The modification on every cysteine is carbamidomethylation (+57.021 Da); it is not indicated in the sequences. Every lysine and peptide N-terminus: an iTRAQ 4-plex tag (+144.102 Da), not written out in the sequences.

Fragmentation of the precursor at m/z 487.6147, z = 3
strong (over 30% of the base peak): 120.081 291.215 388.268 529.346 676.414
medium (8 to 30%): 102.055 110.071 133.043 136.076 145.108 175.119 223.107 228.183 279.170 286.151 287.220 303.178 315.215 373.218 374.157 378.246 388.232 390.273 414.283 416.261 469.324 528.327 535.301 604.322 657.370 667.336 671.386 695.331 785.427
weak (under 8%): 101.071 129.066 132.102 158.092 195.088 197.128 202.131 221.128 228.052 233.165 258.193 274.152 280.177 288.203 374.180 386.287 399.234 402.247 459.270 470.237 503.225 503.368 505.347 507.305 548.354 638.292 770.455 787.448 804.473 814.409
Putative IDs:
* GIVNEQFLLQR | secure, 99%
Molecular formula: C63[13C]3H109N18[15N]O18; Bond coverage: 10 of 10; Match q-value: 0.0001; Observed mass: 1459.822 Da
Peak assignments: 175.12 is y1 | 303.18 is y2 | 416.26 is y3 | 529.35 is y4 | 676.41 is y5 | 804.47 is y6 | 202.13 is b1 | 315.22 is b2 | 414.28 is b3 | 528.33 is b4 | 657.37 is b5 | 785.43 is b6 | 158.09 is y1-NH3 | 286.15 is y2-NH3 | 399.23 is y3-NH3 | 787.45 is y6-NH3 | 287.22 is a2 | 386.29 is a3 | 101.07 is imm. Q | 102.06 is imm. E | 120.08 is imm. F | 145.11 is whole tag

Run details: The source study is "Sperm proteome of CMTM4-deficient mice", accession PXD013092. The sample originates from Mus musculus. The sample: material: sperm; itraq mix: Cmtm4 knockout and wild type. Proteolysis was carried out with trypsin. MS instrument: Q Exactive.